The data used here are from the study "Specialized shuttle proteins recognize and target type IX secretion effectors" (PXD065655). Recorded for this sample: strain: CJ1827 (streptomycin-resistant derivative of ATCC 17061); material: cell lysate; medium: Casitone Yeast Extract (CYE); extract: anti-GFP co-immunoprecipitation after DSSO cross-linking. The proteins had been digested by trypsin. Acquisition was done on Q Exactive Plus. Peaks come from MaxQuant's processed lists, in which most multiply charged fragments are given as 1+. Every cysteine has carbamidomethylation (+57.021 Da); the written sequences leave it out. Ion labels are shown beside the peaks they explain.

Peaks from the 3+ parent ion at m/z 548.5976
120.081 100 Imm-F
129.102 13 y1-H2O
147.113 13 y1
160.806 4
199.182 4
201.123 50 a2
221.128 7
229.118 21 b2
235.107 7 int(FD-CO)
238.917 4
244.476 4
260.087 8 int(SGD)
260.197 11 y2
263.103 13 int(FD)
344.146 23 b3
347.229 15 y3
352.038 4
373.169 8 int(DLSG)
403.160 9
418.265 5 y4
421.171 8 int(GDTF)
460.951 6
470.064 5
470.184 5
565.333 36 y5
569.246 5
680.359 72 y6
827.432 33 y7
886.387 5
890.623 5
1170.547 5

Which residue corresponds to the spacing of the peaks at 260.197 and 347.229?
Delta = 87.032; match: serine (S) (residue mass 87.032).

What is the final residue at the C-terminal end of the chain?
K = lysine.

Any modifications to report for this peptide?
None.

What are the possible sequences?
VEDLSGDTFDFASLK
Certainty: 99%

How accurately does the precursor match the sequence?
The error is -1.0 ppm, given a calculated m/z of 548.5982.